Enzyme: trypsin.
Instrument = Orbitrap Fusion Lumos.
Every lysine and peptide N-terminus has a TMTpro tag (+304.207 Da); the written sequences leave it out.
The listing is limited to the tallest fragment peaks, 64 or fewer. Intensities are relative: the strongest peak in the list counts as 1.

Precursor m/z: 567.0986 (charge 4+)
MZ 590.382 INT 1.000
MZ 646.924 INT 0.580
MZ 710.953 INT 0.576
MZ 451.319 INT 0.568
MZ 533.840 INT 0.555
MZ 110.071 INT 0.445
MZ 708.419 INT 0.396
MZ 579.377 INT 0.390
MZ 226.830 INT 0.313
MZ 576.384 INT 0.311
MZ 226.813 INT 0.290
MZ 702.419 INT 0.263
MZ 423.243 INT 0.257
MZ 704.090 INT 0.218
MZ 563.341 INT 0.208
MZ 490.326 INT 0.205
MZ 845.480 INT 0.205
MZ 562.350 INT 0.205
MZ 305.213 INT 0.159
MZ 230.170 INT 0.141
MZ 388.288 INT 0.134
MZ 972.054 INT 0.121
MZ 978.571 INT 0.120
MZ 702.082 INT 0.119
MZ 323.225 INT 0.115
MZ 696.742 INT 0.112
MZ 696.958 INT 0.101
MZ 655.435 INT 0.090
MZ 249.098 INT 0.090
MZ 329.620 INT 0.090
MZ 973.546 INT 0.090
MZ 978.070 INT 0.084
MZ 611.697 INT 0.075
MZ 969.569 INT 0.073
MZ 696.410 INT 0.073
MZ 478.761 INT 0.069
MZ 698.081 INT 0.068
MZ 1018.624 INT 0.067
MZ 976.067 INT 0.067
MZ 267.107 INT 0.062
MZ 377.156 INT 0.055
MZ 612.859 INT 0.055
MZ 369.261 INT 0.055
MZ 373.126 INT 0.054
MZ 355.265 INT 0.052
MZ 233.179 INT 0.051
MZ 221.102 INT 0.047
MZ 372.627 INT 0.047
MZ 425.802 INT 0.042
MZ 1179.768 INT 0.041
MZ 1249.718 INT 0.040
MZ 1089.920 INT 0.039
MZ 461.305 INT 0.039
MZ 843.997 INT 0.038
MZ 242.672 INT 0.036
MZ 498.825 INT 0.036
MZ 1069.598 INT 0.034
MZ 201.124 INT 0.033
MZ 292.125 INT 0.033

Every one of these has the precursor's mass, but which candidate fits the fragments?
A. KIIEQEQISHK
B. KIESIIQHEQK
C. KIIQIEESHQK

Result: B, KIESIIQHEQK.

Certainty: very strong, 99%
Assignments:
451.319 → y1
579.377 → y2
708.419 → y3
845.480 → y4
423.243 → y4(2+)
973.546 → y5
369.261 → b1(2+)
425.802 → b2(2+)
490.326 → b3(2+)
533.840 → b4(2+)
590.382 → b5(2+)
646.924 → b6(2+)
710.953 → b7(2+)
843.997 → b9(2+)
562.350 → y2-NH3
478.761 → y5-NH3(2+)
1069.598 → y6-NH3
201.124 → int SI
249.098 → int HE-H2O
267.107 → int HE
110.071 → imm H
305.213 → cleaved tag